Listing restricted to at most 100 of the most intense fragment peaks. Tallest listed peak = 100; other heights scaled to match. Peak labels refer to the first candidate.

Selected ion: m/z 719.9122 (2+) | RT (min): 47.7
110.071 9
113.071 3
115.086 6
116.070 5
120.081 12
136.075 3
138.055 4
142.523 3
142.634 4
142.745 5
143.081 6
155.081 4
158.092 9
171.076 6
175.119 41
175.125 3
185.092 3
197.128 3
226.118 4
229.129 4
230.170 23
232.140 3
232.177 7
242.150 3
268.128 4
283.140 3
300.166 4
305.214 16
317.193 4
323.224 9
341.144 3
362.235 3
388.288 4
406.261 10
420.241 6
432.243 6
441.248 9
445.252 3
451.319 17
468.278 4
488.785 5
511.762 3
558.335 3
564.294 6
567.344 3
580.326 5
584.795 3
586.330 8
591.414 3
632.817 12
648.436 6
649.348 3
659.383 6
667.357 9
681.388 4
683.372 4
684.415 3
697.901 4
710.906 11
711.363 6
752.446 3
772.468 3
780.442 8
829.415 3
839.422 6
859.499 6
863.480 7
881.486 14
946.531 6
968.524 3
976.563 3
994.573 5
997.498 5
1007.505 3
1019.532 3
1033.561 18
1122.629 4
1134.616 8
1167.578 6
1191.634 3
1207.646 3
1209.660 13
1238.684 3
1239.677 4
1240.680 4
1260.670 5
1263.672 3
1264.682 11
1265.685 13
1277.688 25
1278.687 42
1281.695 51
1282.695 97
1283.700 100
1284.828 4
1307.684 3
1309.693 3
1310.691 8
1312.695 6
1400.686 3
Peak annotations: 175.119 y1, 317.193 y3, 445.252 y4, 558.335 y5, 659.383 y6, 772.468 y7, 859.499 y8, 946.531 y9, 1033.561 y10, 406.261 b1, 580.326 b3, 667.357 b4, 780.442 b5, 881.486 b6, 994.573 b7, 1122.629 b8, 158.092 y1-NH3, 229.129 y2-NH3, 300.166 y3-NH3, 649.348 b4-H2O, 863.480 b6-H2O, 976.563 b7-H2O, 752.446 a5, 710.906 parent-H2O(2+), 305.214 whole tag
Ranking:
* (tmtpro)-TSSSITLQAAR, probability 0.99
Modifications: a TMTpro tag on the N-terminus | Calculated monoisotopic mass: 1437.8112 Da | Precursor error: -0.9 ppm | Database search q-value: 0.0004 | Protein's organism: Homo sapiens | Measured neutral mass: 1437.810 Da

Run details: The origin of the sample is Homo sapiens. Proteins were subjected to digestion with trypsin. Instrument: Orbitrap Exploris 480; fragmentation: HCD.